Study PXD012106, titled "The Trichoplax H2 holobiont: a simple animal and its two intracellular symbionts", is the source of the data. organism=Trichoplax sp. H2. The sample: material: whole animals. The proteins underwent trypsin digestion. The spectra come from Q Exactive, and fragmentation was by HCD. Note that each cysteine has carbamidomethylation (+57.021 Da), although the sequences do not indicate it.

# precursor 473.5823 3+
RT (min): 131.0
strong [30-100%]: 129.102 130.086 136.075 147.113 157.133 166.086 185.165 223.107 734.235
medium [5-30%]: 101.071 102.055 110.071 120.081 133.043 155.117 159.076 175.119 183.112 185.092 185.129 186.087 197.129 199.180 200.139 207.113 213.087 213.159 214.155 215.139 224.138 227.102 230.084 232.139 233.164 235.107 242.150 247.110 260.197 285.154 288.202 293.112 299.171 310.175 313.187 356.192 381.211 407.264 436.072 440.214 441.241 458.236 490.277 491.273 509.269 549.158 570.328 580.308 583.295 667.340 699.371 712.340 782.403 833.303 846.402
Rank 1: AIQLNPDSAQAYK, probability 99%
Modified residues: none; Elemental formula: C62H99N17O21; Monoisotopic mass: 1417.7201 Da; Explained intensity: 34%; Bonds covered: 9 of 12; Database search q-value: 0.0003; From protein: STI1 domain-containing protein (TRIADDRAFT_37729, B3RY90); Observed mass: 1417.725 Da; Order not fixed by the main ion series: A1-I2, L4-N5, P6-D7
Interpreted peaks:
| m/z | ion |
|---|---|
| 101.071 | Imm-Q |
| 129.102 | y1-18 |
| 130.086 | y1-17 |
| 136.075 | Imm-Y |
| 147.113 | y1 |
| 157.133 | a2 |
| 185.129 | b2 |
| 310.175 | y2 |
| 313.187 | b3 |
| 356.192 | QLN internal |
| 381.211 | y3 |
| 440.214 | y8^2 |
| 509.269 | y4 |
| 580.308 | y5 |
| 667.340 | y6 |